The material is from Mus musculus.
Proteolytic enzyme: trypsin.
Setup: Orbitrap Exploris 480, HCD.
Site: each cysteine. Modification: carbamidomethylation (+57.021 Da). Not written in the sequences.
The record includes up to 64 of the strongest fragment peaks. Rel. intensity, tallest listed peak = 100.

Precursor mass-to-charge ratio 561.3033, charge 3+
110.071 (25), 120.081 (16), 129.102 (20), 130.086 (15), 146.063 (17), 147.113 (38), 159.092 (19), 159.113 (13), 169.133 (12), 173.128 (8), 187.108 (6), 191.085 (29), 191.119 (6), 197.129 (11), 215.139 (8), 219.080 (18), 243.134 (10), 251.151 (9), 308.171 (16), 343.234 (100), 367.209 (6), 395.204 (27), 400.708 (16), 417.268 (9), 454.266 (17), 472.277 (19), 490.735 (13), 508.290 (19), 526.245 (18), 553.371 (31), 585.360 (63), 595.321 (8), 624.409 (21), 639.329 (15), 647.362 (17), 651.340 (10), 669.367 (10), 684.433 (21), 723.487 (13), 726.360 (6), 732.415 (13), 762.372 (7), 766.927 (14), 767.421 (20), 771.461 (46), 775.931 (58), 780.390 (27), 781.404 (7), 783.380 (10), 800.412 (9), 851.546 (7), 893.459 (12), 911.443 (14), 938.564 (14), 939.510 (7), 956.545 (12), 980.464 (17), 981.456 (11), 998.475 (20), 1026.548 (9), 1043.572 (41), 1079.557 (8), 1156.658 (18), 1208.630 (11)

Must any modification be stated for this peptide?
No, nothing to report.

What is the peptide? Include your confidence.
{"MSGLHISGQSVLEPVK": "99%"}

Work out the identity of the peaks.
110.071: immonium H
129.102: y1-H2O
130.086: y1-NH3
147.113: y1
159.113: int SV-CO
169.133: int PV-CO
187.108: int SV
191.085: a2
197.129: int PV
215.139: int LE-CO
219.080: b2
243.134: int LE
251.151: int LH
308.171: int GLH
343.234: y3
395.204: int SGLH
454.266: y4-H2O
472.277: y4
490.735: b10-H2O²⁺
526.245: b5
585.360: y5
639.329: b6
647.362: y12²⁺
684.433: y6
726.360: b7
732.415: y14²⁺
766.927: y15-H2O²⁺
767.421: y15-NH3²⁺
771.461: y7
775.931: y15²⁺
783.380: b8
911.443: b9
939.510: y9-NH3
956.545: y9
980.464: b10-H2O
981.456: b10-NH3
998.475: b10
1026.548: y10-NH3
1043.572: y10
1156.658: y11

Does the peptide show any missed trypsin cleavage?
No.